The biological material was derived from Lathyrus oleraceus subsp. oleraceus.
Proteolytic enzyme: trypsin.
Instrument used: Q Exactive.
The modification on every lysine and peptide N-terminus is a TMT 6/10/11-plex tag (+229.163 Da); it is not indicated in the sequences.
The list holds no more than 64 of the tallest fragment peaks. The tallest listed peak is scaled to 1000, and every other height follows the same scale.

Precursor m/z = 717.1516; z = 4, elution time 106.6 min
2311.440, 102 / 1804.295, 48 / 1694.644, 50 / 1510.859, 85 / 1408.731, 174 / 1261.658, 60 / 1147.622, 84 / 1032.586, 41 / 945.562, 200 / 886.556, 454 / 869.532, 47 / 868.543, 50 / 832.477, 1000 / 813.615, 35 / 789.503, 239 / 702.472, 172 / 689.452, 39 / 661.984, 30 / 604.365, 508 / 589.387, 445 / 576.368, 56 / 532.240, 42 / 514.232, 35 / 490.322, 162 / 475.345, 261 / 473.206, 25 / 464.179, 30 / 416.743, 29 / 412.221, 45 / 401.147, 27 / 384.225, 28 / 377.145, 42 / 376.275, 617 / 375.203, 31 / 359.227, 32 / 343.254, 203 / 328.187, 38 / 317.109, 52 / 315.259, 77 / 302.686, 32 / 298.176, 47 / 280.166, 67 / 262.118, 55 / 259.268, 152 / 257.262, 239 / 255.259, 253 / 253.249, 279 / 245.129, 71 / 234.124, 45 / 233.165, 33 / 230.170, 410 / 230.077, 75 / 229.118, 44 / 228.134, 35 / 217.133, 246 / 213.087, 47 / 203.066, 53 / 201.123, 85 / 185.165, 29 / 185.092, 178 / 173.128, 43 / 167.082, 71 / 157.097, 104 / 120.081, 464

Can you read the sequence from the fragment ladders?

The precursor ion (m/z 717.1516, charge 4+) has a neutral mass of 2864.577 Da.

y series, read from the C-terminus, starting from water plus a proton (19.018):
y1 376.275: +357.257 = K(+229.16)
y2 475.345: +99.070 = V
y3 589.387: +114.042 = N
y4 702.472: +113.085 = L/I
y5 789.503: +87.031 = S
y6 886.556: +97.053 = P
Subtracting the last y ion from MH+: 1979.03 = residues not identified by this step

b series, read from the N-terminus, beginning at a proton (1.007):
b1 343.254: +342.247 = L/I with the terminal +229.16
b2 490.322: +147.068 = F
b3 604.365: +114.043 = N
b5 832.477: +228.112 = a gap that may be D + L/I, or E + V, or M + P (this step gives no order)
b6 945.562: +113.085 = L/I
b7 1032.586: +87.024 = S
b8 1147.622: +115.036 = D
b9 1261.658: +114.036 = N
b10 1408.731: +147.073 = F

The complement of y 886.556 lies 571.30 from b 1408.731: residues not identified by this step

From these steps alone: LFN<gap 228.112>LSDNF<gap 571.30>PSLNVK. Each L may be isoleucine.

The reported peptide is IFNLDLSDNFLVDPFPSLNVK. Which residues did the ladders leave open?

Gap 228.112 -> LD (228.111)
Gap 571.30 -> LVDPF (571.301)
The whole peptide comes to 2864.573 Da, against 2864.577 measured.

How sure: high
Peak identities: 832.477: b5, 376.275: y1, 604.365: b3, 120.081: Imm-F, 886.556: y6, 589.387: y3, 230.170: cleaved tag, 475.345: y2, 217.133: internal PF-CO, 789.503: y5, 343.254: b1, 945.562: b6, 185.092: internal PS, 1408.731: b10, 702.472: y4, 490.322: b2, 157.097: internal PS-CO, 201.123: internal LS, 1147.622: b8, 315.259: a1, 230.077: internal DN, 167.082: internal PS-H2O, 245.129: internal PF, 280.166: internal PSL-H2O, 1261.658: b9, 576.368: a3, 262.118: internal FN, 203.066: internal SD, 317.109: internal SDN, 868.543: y6-H2O, 869.532: y6-NH3, 298.176: internal PSL, 213.087: internal DP, 412.221: internal PSLN, 234.124: internal FN-CO, 229.118: internal LD, 173.128: internal LS-CO, 377.145: internal DNF, 1032.586: b7, 328.187: internal LVD, 228.134: internal NL, 375.203: internal FNL, 464.179: internal SDNF